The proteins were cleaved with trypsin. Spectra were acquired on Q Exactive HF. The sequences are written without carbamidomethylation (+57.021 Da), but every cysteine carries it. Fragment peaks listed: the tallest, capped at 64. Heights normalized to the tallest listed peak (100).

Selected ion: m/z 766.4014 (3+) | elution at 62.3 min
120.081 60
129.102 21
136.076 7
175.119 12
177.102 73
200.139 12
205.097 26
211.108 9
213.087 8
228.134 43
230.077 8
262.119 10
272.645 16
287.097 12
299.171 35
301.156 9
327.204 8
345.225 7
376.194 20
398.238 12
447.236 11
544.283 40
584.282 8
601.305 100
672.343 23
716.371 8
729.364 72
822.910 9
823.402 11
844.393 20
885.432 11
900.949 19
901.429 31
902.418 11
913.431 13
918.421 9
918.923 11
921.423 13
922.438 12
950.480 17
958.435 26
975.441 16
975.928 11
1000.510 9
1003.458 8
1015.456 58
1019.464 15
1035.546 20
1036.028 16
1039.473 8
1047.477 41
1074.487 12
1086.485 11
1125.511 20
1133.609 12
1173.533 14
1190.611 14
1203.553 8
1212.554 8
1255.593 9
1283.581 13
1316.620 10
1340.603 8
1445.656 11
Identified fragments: [(175.119, "y1"), (345.225, "y3"), (1003.458, "y8"), (1074.487, "y9"), (1203.553, "y10"), (1316.620, "y11"), (1445.656, "y12"), (822.910, "y14++"), (900.949, "y16++"), (950.480, "y17++"), (1035.546, "y19++"), (228.134, "b2"), (299.171, "b3"), (398.238, "b4"), (211.108, "b2-NH3"), (200.139, "a2"), (327.204, "internal AVVG"), (136.076, "imm. Y")]
Assignment: VQAVVGVAKELEAENYHDVAR - 99%
Mods: none; Explained intensity: 21%; Bond coverage: 12 of 20; Neutral mass: 2296.182 Da